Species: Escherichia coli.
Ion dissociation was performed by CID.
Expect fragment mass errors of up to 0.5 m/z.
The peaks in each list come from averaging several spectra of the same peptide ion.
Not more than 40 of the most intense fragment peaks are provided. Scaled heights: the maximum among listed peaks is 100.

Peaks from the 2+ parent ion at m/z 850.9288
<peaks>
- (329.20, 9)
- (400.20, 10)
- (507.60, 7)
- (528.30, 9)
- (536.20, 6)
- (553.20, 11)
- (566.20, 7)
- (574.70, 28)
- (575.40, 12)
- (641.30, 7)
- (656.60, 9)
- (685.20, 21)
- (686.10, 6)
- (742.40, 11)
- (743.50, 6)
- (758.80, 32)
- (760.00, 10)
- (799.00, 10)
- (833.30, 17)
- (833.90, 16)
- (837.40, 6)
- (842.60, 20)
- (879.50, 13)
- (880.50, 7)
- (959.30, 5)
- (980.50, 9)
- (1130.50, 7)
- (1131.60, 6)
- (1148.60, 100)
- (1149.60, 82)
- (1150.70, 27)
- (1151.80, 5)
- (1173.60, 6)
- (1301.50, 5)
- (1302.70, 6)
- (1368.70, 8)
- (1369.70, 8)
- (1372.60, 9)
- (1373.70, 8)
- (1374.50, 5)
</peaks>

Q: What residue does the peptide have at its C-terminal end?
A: Residue: arginine (R).

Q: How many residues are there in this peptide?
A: Peptide length = 16 residues.

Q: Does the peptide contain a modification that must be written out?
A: No modifications to list.

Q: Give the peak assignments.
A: y3 at 329.20, y4 at 400.20, y5 at 528.30, b5-NH3 at 536.20, b5 at 553.20, y11^2+ at 574.70, y6 at 641.30, y12^2+ at 656.60, y13^2+ at 685.20, y7 at 742.40, y7 M+1 at 743.50, y14^2+ at 758.80, y8 at 879.50, y8 M+1 at 880.50, b9 at 959.30, y9 at 980.50, y11-H2O at 1130.50, y11 at 1148.60, y11 M+1 at 1149.60, b11 at 1173.60, b12 at 1301.50, y13 at 1368.70, y13 M+1 at 1369.70, b13 at 1372.60, b13 M+1 at 1373.70

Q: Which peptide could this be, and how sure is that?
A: NAFGYPATHTIQAPGR
ID confidence: 99%
Alternative assignments: n/a

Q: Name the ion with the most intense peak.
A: m/z 1148.60 is assigned as y11, that is, the last 11 residues (PATHTIQAPGR), charge 1+.